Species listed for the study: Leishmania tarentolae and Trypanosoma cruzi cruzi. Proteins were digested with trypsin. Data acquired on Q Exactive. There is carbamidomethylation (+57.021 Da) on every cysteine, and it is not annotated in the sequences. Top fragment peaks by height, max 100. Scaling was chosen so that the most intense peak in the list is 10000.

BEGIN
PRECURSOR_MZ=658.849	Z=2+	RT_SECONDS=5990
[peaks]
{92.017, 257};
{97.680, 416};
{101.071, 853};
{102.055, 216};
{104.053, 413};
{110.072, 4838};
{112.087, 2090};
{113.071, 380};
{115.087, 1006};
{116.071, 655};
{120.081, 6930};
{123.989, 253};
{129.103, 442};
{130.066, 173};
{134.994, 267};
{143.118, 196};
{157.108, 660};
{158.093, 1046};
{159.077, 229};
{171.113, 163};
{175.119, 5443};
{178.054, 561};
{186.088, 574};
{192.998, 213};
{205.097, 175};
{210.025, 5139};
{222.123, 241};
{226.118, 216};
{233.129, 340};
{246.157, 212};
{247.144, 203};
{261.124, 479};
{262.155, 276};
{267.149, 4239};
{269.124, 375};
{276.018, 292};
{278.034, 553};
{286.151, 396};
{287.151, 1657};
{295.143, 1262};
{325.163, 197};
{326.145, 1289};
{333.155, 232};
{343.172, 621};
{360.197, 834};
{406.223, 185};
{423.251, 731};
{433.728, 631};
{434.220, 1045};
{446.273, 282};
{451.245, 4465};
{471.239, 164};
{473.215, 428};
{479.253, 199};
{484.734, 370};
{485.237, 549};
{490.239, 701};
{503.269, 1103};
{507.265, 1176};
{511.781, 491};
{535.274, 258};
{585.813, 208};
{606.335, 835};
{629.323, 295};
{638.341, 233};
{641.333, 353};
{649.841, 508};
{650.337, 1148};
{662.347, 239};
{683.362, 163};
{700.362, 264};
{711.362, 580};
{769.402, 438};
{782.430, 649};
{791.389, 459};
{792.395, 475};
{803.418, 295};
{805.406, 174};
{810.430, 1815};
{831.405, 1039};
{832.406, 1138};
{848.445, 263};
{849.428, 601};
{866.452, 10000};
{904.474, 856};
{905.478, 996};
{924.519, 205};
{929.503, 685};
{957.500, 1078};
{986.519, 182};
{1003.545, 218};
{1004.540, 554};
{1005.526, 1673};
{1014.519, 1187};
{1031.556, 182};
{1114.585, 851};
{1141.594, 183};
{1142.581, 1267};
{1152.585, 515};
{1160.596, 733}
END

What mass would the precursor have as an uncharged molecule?
Take the m/z, subtract 1.00728, multiply what remains by 2, and you get 1315.683 Da.

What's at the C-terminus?
R = arginine.

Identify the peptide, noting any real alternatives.
FFRPYVFGQR 99%

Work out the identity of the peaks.
175.119 [y_1]; 360.197 [y_3]; 507.265 [y_4]; 606.335 [y_5]; 769.402 [y_6]; 866.452 [y_7]; 433.728 [y_7^2+]; 511.781 [y_8^2+]; 295.143 [b_2]; 451.245 [b_3]; 711.362 [b_5]; 810.430 [b_6]; 957.500 [b_7]; 479.253 [b_7^2+]; 1014.519 [b_8]; 1142.581 [b_9]; 157.108 [y_1-H2O]; 158.093 [y_1-NH3]; 286.151 [y_2-NH3]; 343.172 [y_3-NH3]; 490.239 [y_4-NH3]; 849.428 [y_7-NH3]; 1005.526 [y_8-NH3]; 503.269 [y_8-NH3^2+]; 1152.585 [y_9-NH3]; 434.220 [b_3-NH3]; 267.149 [a_2]; 423.251 [a_3]; 683.362 [a_5]; 782.430 [a_6]; 929.503 [a_7]; 986.519 [a_8]; 1114.585 [a_9]; 649.841 [precursor-H2O^2+]; 650.337 [precursor-NH3^2+]; 186.088 [internal-GQ]; 205.097 [internal-FG]; 233.129 [internal-PY-CO]; 247.144 [internal-VF]; 261.124 [internal-PY]; 333.155 [internal-FGQ]; 101.071 [imm. Q]; 112.087 [imm. R-NH3]; 120.081 [imm. F]
Likely interfering peptide: REALETMHVLESESLAR [z=3] - 246.157 [y_2]; 446.273 [y_4]; 662.347 [y_6]; 700.362 [b_6]; 791.389 [y_7]; 831.405 [b_7]; 904.474 [y_8]; 1003.545 [y_9]